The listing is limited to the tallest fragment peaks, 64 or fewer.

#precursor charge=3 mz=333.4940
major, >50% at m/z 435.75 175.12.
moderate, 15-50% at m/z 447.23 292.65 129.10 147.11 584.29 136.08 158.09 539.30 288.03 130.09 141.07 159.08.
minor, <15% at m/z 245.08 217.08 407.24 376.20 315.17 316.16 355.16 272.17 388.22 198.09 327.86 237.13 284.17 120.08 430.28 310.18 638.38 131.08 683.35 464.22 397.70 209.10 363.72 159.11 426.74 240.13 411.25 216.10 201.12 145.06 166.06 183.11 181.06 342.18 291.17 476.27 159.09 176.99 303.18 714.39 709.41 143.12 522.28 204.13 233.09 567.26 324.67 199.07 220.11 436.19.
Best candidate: ADEVHANSR (0.99)
Modifications: none
Molecular formula: C39H63N15O16
Monoisotopic mass: 997.4577 Da
Mass error: +2.4 ppm
Explained intensity: 33%
Cleavages seen: 6 of 8
Neutral mass: 997.460 Da
Order not fixed by the main ion series: D2-E3, N7-S8
Peak identities:
  175.12 y1 +R
  376.20 y3 +NS
  447.23 y4 +A
  584.29 y5 +H
  292.65 y5++
  683.35 y6 +V
  342.18 y6++
  464.22 y8++ +DE
  158.09 y1-NH3
  567.26 y5-NH3
  397.70 y7-H2O++
  159.08 a2

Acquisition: The sample is from Arabidopsis thaliana. Protease for the digest: trypsin. Data acquired on Q Exactive.